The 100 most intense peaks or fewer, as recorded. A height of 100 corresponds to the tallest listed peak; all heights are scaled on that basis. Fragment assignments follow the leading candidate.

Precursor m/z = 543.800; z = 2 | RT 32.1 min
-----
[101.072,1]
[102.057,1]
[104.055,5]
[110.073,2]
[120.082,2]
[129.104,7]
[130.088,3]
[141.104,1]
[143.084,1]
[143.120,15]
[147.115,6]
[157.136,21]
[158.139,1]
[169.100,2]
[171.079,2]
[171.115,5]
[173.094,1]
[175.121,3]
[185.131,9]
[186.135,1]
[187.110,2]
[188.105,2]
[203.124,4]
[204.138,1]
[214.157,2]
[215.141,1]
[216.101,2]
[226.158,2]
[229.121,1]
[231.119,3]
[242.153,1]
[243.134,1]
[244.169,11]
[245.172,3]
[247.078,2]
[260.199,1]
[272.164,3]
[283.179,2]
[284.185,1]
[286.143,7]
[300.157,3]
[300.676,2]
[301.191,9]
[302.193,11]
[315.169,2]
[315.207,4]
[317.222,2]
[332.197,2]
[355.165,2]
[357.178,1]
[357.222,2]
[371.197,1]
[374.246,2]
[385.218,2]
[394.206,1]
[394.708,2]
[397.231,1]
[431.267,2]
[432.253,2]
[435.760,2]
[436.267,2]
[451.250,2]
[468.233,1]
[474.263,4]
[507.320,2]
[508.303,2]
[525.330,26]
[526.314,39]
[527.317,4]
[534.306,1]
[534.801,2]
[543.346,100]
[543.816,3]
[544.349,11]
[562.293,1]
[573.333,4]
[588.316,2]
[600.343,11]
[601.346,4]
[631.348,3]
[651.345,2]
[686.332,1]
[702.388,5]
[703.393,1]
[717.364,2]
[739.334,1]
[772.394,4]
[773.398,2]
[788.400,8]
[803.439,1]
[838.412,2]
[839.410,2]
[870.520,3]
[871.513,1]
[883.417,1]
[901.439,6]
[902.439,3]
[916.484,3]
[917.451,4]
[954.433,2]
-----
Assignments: no ion series assigned
ID: unknown

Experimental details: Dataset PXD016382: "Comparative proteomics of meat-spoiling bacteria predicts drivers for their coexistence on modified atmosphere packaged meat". Sample details: material: bacterial cells; medium: meat simulation medium; time: exponential growth phase. The protease used was trypsin. Mass spectrometer: Q Exactive HF-X. Fragmentation method: HCD.